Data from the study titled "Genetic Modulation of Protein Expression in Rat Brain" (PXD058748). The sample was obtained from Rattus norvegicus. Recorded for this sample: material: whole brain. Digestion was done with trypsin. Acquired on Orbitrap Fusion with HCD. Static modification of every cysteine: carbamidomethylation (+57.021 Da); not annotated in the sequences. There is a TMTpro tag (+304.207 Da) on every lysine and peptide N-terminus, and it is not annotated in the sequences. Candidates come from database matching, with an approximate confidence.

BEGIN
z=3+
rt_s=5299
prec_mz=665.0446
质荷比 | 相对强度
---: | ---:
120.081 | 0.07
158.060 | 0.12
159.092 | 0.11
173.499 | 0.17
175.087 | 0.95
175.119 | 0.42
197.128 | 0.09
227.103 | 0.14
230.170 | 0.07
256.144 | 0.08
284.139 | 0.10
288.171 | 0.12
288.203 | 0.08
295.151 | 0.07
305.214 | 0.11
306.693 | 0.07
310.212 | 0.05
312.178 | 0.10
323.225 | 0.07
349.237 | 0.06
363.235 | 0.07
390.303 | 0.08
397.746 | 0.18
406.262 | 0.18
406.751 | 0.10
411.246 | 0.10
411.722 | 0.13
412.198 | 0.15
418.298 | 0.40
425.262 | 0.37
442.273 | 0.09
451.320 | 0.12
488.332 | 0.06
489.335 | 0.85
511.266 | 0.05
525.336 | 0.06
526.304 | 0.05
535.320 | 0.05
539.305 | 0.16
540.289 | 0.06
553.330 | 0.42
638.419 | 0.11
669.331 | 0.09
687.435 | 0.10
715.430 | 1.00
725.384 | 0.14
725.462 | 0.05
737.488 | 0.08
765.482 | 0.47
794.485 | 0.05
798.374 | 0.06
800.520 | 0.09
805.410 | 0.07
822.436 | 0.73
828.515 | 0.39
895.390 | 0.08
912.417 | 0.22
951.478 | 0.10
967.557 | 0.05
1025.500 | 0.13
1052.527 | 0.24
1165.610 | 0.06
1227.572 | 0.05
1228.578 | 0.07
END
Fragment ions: [(715.430, "b4"), (489.335, "b2"), (822.436, "y6"), (175.119, "y1"), (418.298, "b1"), (828.515, "b5"), (1052.527, "y8"), (539.305, "y4"), (412.198, "int(PWQ)"), (725.384, "y5"), (227.103, "int(PE)"), (411.722, "y6 2+"), (305.214, "whole tag"), (159.092, "imm. W"), (312.178, "y2"), (951.478, "y7"), (284.139, "int(PW)"), (687.435, "a4"), (411.246, "y3"), (800.520, "a5"), (390.303, "a1"), (256.144, "int(PW-CO)"), (295.151, "y2-NH3"), (805.410, "y6-NH3"), (1165.610, "y9"), (511.266, "int(PWQV)")]
Peptide: LAPELLTEPWQVHR
Est. probability: 99%
Modified residues: only the fixed ones; Calculated mass: 1992.1117 Da; Matched intensity: 53%; Bonds covered: 12 of 13; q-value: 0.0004; Source protein: Rhomboid domain-containing protein 3 (Rhbdd3, Q642B3); Precursor neutral mass: 1992.112 Da; Order taken from the database: P3-E4